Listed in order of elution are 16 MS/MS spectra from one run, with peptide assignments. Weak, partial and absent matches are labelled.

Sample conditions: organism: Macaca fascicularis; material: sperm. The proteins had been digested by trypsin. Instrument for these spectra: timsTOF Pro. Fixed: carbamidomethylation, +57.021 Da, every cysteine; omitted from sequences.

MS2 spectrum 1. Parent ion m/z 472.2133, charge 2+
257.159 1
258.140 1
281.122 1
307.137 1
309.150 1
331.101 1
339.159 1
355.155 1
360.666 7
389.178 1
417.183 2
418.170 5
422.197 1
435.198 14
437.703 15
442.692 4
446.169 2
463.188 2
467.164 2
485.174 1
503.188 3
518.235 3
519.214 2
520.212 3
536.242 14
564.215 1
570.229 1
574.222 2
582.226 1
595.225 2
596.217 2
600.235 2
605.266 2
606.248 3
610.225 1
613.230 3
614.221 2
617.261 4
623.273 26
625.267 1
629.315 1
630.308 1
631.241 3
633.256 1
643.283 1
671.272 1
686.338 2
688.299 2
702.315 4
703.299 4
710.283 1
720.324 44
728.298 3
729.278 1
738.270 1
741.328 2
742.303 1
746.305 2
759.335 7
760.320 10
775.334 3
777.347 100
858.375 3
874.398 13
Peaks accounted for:
y_5+ 605.266
y_6+ 702.315
y_7-H2O+ 741.328
y_7+ 759.335
Top candidate: PSGPM(+15.99)PADR (low); SPGPSPMDR (very low)
Different peptides fit this precursor.
Precursor neutral mass: 942.412 Da

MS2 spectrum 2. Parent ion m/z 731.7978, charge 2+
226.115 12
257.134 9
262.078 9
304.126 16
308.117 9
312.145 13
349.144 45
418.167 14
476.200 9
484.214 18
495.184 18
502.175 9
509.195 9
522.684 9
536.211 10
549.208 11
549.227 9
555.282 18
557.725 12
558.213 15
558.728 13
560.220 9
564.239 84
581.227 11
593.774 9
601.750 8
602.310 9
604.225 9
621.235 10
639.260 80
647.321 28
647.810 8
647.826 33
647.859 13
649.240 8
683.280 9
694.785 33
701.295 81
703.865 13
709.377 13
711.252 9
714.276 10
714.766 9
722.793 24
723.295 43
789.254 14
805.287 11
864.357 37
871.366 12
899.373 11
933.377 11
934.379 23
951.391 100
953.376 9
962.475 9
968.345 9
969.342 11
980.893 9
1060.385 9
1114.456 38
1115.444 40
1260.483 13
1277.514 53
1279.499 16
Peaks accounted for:
b_3+ 349.144
y_7++ 476.200
b_4-NH3+ 495.184
y_8-NH3++ 549.208
y_8++ 557.725
y_4+ 564.239
b_5-H2O+ 581.227
y_9++ 639.260
y_5-H2O+ 683.280
y_10-NH3++ 694.785
y_5+ 701.295
parent-H2O++ 722.793
parent-NH3++ 723.295
y_6+ 864.357
a_7+ 871.366
b_7+ 899.373
y_7-H2O+ 933.377
y_7+ 951.391
y_8+ 1114.456
y_9-NH3+ 1260.483
y_9+ 1277.514
Top candidate: GQYYSYHCQEK (very high)
Modified residues: only the fixed ones
Precursor mass error: -11.8 ppm
Precursor neutral mass: 1461.581 Da

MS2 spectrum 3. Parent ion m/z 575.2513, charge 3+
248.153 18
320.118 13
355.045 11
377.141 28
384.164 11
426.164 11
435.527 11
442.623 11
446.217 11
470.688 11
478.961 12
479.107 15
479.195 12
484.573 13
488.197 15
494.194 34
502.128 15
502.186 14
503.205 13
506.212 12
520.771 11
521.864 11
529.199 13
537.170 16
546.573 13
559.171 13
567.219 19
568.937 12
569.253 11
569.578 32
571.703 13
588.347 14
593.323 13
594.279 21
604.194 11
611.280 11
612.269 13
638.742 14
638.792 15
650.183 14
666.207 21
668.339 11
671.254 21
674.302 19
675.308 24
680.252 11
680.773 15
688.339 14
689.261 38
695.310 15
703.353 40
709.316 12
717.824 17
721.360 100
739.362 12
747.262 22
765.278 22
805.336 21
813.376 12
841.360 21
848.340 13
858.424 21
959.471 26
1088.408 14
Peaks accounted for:
y_2+ 248.153
int S(-18.01)YS 320.118
b_4+ 377.141
b_9++ 502.186
y_10-H2O++ 520.771
b_5+ 537.170
parent-H2O+++ 569.253
parent-NH3+++ 569.578
b_12++ 638.742
b_6+ 666.207
y_12++ 674.302
b_13-H2O++ 680.252
b_13++ 689.261
y_7-H2O+ 703.353
y_13-NH3++ 709.316
y_13++ 717.824
y_7+ 721.360
b_7-H2O+ 747.262
b_7+ 765.278
y_8+ 858.424
y_9+ 959.471
Top candidate: GS(-18.01)YSCEVTHEGSTVTK (moderate); GSYS(-18.01)CEVTHEGSTVTK (very low)
Same sequence; the site is what is uncertain.
Precursor neutral mass: 1722.732 Da

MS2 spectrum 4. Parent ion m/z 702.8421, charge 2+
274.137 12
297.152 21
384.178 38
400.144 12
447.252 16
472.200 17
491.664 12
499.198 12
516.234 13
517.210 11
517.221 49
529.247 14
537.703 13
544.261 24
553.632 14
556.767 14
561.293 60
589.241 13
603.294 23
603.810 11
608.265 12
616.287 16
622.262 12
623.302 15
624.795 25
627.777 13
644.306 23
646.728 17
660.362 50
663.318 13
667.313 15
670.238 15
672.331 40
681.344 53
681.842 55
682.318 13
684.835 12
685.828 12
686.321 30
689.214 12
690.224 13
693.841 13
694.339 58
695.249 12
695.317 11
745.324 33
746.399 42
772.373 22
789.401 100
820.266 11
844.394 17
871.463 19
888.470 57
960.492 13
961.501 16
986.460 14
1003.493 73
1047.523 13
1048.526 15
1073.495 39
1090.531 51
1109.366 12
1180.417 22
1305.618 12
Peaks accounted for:
b_4-H2O+ 297.152
b_5-H2O+ 384.178
y_3+ 447.252
int EVNE 472.200
b_6+ 517.221
y_4-NH3+ 544.261
y_4+ 561.293
b_7+ 616.287
y_11++ 624.795
y_12-H2O++ 644.306
y_5+ 660.362
parent-H2O++ 693.841
parent-NH3++ 694.339
b_8+ 745.324
y_6-NH3+ 772.373
y_6+ 789.401
b_9+ 844.394
y_7+ 888.470
y_8-NH3+ 986.460
y_8+ 1003.493
y_9-NH3+ 1073.495
y_9+ 1090.531
y_12+ 1305.618
Top candidate: VGGTSDVEVNEK(+43.01)K (high); VGGTSDVEVNEKK(+43.01) (very low)
Same sequence; the site is what is uncertain.
Modified residues: carbamylation on K12
Precursor mass error: -13.9 ppm
Precursor neutral mass: 1403.670 Da

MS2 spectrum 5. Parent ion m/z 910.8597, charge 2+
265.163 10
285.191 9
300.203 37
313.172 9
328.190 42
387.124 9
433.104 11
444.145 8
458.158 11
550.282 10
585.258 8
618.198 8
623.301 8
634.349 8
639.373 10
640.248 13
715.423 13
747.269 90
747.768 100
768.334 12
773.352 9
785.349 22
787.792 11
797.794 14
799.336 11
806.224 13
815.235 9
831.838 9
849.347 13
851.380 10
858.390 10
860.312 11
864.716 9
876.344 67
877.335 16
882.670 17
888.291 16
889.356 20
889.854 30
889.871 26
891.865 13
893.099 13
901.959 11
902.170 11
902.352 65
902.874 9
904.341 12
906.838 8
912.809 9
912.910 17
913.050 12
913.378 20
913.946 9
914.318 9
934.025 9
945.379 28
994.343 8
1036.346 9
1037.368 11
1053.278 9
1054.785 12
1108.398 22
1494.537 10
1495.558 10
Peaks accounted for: -
Top candidate: none found
Precursor neutral mass: 1819.705 Da

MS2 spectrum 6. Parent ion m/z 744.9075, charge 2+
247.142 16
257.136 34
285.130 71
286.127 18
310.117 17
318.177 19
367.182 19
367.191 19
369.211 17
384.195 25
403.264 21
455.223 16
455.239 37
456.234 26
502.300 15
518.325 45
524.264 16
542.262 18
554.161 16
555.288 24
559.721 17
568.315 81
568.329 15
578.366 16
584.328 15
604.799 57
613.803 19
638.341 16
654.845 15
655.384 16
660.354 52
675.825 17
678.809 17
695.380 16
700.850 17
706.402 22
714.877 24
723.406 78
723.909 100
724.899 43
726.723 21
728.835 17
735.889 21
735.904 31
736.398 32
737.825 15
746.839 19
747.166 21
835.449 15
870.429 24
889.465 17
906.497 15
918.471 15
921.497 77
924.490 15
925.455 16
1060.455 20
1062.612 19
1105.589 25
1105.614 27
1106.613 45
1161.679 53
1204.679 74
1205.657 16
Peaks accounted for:
a_2+ 257.136
b_2+ 285.130
int FVA 318.177
b_3+ 384.195
b_4+ 455.239
y_4+ 518.325
b_5+ 568.329
b_11-NH3++ 613.803
parent-H2O++ 735.904
parent-NH3++ 736.398
b_8+ 870.429
y_8+ 921.497
y_10+ 1105.614
y_11+ 1204.679
Top candidate: HFVALSTNTTK(+43.01)VK (very low); HFVALSTNTTKVK(+43.01) (very low)
Same sequence; the site is what is uncertain.
Precursor neutral mass: 1487.800 Da

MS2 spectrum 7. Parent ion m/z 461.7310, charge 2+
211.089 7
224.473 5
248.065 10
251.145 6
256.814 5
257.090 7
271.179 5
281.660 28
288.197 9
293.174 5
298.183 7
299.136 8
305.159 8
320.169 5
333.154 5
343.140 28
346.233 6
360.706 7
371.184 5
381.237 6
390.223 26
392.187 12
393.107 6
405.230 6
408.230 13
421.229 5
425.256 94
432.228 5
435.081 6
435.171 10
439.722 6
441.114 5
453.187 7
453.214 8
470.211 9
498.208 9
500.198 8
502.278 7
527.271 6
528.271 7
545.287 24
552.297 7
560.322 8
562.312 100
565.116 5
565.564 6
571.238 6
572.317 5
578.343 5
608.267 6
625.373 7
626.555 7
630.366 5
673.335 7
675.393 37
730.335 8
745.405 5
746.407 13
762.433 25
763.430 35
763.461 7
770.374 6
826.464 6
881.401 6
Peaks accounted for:
b_2+ 248.065
int LH 251.145
y_2-NH3+ 271.179
y_4++ 281.660
y_2+ 288.197
a_3+ 333.154
b_3-H2O+ 343.140
y_3-NH3+ 408.230
y_3+ 425.256
parent-NH3++ 453.214
a_4+ 470.211
b_4+ 498.208
y_4-NH3+ 545.287
y_4+ 562.312
y_5+ 675.393
b_6-H2O+ 730.335
y_6-NH3+ 745.405
y_6+ 762.433
Top candidate: CSLHHLR (very high)
Modified residues: only the fixed ones
Precursor mass error: -13.9 ppm
Precursor neutral mass: 921.447 Da

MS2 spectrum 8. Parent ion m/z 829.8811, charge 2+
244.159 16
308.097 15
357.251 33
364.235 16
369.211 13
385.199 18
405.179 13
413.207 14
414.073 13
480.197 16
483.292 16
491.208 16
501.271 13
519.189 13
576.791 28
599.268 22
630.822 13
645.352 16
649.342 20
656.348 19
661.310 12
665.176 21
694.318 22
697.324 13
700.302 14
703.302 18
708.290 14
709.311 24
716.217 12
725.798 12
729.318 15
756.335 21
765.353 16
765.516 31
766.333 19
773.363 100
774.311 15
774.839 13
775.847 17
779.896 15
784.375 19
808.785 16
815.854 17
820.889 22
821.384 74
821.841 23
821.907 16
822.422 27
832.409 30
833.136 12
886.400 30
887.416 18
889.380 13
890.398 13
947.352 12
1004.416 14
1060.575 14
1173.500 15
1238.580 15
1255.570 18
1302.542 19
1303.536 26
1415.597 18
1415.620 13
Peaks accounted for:
y_2+ 244.159
b_2+ 308.097
y_6+ 656.348
b_6-NH3+ 756.335
b_6+ 773.363
parent-H2O++ 820.889
parent-NH3++ 821.384
y_8+ 886.400
y_11+ 1238.580
b_11+ 1302.542
b_11+ isotope 1303.536
b_12+ 1415.620
Top candidate: CFLSHKDDSPDLPK (low)
Precursor neutral mass: 1657.748 Da

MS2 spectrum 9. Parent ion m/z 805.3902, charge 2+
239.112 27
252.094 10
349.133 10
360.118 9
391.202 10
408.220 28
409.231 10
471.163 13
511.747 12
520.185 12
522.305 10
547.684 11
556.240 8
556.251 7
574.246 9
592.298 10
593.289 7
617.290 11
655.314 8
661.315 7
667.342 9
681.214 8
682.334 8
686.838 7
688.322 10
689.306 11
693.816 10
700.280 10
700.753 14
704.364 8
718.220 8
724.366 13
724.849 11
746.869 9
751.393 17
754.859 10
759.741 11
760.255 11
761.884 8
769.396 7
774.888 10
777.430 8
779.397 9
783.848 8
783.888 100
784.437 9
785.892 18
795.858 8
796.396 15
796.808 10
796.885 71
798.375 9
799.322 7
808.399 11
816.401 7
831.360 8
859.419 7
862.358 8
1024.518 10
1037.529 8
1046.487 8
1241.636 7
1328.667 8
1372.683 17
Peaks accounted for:
b_2+ 239.112
y_3+ 408.220
b_5-H2O+ 556.251
y_9++ 592.298
y_6+ 751.393
y_12++ 754.859
parent-H2O++ 796.396
parent-NH3++ 796.885
Top candidate: THSTFK(+43.01)NTEINFK (very low)
Precursor neutral mass: 1608.766 Da

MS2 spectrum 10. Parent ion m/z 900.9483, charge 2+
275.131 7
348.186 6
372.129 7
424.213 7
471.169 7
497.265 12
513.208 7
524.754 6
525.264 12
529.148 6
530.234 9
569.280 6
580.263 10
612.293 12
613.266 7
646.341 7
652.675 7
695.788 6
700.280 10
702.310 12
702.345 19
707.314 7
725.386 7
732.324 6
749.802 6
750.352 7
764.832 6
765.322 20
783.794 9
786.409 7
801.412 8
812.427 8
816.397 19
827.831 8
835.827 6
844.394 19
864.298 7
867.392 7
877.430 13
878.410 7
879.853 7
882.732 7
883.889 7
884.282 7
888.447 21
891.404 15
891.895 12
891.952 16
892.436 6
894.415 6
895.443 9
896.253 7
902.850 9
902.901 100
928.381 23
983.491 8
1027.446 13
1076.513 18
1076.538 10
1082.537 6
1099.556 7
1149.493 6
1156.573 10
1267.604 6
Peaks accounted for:
a_5+ 497.265
b_5+ 525.264
b_6+ 612.293
y_7+ 702.345
b_7+ 725.386
y_8+ 801.412
b_8+ 812.427
y_17++ 844.394
y_9+ 888.447
parent-H2O++ 891.952
parent-NH3++ 892.436
b_9-H2O+ 895.443
y_11+ 1076.538
b_11-NH3+ 1082.537
b_11+ 1099.556
b_12+ 1156.573
Top candidate: IGPQQ(+0.98)SISTSVGPSASQR (low); IGPQ(+0.98)QSISTSVGPSASQR (low)
Same sequence; the site is what is uncertain.
Precursor neutral mass: 1799.882 Da

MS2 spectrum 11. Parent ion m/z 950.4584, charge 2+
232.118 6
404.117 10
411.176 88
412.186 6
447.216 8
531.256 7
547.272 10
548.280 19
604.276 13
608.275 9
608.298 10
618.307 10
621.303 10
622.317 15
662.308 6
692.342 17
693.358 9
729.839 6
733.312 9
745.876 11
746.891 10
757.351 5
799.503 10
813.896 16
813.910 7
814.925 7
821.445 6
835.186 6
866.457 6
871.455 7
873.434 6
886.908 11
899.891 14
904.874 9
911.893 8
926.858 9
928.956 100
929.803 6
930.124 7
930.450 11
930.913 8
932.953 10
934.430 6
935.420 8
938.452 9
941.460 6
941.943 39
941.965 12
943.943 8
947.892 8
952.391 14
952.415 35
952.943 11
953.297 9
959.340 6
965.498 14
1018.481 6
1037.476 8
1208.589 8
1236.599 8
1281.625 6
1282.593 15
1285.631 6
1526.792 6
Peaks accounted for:
b_3+ 411.176
y_4+ 547.272
y_5+ 618.307
b_5+ 621.303
b_6+ 692.342
y_14++ 813.910
b_8+ 935.420
parent-H2O++ 941.460
parent-NH3++ 941.965
y_8+ 965.498
b_9-H2O+ 1018.481
y_10+ 1208.589
b_11+ 1282.593
Top candidate: CLHPLANETFVAK(+43.01)DNK (very low); CLHPLANETFVAKDNK(+43.01) (very low)
Same sequence; the site is what is uncertain.
Precursor neutral mass: 1898.902 Da

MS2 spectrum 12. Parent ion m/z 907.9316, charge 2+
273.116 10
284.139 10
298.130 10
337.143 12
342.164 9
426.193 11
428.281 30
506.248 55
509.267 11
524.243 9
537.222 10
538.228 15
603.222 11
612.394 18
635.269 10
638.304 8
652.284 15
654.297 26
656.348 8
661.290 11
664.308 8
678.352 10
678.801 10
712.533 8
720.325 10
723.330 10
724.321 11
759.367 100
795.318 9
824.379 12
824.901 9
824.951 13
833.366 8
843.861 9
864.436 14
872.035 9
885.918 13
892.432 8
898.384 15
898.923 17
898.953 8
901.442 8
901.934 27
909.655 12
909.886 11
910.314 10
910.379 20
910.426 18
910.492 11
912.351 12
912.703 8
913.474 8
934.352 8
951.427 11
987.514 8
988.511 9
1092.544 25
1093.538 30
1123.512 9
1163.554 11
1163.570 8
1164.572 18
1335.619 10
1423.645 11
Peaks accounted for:
int GGSA 273.116
b_3+ 298.130
int AEPQ 426.193
y_6+ 506.248
b_6-NH3+ 635.269
y_14-NH3++ 638.304
b_6+ 652.284
int PQEALD 654.297
b_7+ 723.330
y_16++ 759.367
y_10+ 864.436
parent-H2O++ 898.923
b_9+ 951.427
y_12+ 1092.544
y_12+ isotope 1093.538
y_13+ 1163.570
b_15+ 1423.645
Top candidate: PAEPQEALDSTAVGGSASK (high)
Modified residues: none
Precursor mass error: -11.4 ppm
Precursor neutral mass: 1813.849 Da

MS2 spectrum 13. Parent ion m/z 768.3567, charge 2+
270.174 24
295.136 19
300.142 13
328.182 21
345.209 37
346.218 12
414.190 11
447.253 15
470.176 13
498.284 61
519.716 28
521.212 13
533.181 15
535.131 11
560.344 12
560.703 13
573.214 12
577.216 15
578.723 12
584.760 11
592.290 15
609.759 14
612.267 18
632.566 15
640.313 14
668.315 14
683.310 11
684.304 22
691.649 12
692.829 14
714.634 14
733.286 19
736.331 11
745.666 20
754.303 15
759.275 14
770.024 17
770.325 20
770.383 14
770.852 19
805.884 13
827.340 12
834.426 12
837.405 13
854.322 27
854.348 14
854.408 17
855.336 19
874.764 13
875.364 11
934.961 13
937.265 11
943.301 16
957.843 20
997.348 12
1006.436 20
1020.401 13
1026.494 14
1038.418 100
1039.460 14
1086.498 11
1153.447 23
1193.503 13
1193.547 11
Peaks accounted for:
b_3+ 270.174
int VLD 328.182
b_5+ 498.284
y_9++ 519.716
y_12++ 683.310
b_9-NH3+ 837.405
y_7+ 854.348
b_9+ 854.408
y_9-H2O+ 1020.401
y_9+ 1038.418
y_10+ 1153.447
Top candidate: AVVLDPSN(+0.98)GFNMDR (low); AVVLDPSNGFN(+0.98)MDR (very low)
Same sequence; the site is what is uncertain.
Precursor neutral mass: 1534.699 Da

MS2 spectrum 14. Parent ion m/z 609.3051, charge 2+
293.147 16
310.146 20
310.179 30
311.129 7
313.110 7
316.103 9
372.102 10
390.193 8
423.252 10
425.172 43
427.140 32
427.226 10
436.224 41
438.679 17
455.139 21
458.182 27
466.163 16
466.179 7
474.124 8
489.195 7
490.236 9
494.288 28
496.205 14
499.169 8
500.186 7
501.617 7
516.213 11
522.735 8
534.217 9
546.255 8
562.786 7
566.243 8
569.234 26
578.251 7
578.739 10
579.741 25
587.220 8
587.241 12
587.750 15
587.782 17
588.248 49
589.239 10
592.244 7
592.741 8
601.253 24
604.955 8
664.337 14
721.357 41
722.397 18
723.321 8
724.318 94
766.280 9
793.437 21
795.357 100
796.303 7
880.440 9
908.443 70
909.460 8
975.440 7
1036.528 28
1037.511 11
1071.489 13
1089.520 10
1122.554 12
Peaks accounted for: -
Top candidate: unassigned
Precursor neutral mass: 1216.596 Da

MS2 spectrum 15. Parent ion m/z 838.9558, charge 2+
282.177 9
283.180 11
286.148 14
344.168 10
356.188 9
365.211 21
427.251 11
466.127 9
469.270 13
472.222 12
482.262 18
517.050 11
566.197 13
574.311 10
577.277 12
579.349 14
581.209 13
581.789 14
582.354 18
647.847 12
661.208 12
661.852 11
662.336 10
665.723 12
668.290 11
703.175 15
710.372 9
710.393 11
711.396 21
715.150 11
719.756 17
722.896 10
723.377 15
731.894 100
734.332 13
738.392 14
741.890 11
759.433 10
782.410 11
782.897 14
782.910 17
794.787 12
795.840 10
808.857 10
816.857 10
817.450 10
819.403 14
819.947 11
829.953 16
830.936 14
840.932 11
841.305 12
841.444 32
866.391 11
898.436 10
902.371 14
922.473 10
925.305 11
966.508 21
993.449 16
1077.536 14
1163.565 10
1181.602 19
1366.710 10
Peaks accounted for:
int PAI 282.177
b_4-H2O+ 365.211
b_6-H2O+ 579.349
y_11++ 647.847
b_7+ 711.396
y_13-H2O++ 722.896
y_13-NH3++ 723.377
y_13++ 731.894
y_14++ 782.410
y_14++ isotope 782.910
parent-H2O++ 829.953
y_8+ 966.508
y_10+ 1181.602
Top candidate: ITPAITNYVTDK(+43.01)LGK (very low); ITPAITNYVTDKLGK(+43.01) (very low)
Same sequence; the site is what is uncertain.
Precursor neutral mass: 1675.897 Da

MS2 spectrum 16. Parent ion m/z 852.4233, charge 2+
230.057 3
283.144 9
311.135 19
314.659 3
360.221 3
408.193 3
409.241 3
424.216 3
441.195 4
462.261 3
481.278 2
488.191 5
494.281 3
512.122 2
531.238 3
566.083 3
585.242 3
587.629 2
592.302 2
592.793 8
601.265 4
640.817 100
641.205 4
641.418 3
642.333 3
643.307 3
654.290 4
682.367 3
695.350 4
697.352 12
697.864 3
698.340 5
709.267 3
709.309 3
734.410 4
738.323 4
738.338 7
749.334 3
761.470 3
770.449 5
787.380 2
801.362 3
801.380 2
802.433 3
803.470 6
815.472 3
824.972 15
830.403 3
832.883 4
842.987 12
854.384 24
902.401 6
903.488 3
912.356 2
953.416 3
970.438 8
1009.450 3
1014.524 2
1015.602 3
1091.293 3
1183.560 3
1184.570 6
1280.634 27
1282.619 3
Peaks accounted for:
a_2+ 283.144
b_2+ 311.135
b_3+ 424.216
y_10++ 592.302
y_11++ 640.817
y_12++ 697.352
y_6+ 801.362
b_7+ 802.433
y_7+ 902.401
b_8+ 903.488
y_10+ 1183.560
y_11+ 1280.634
Top candidate: FYIPPLATHTICDR (moderate)
Precursor neutral mass: 1702.832 Da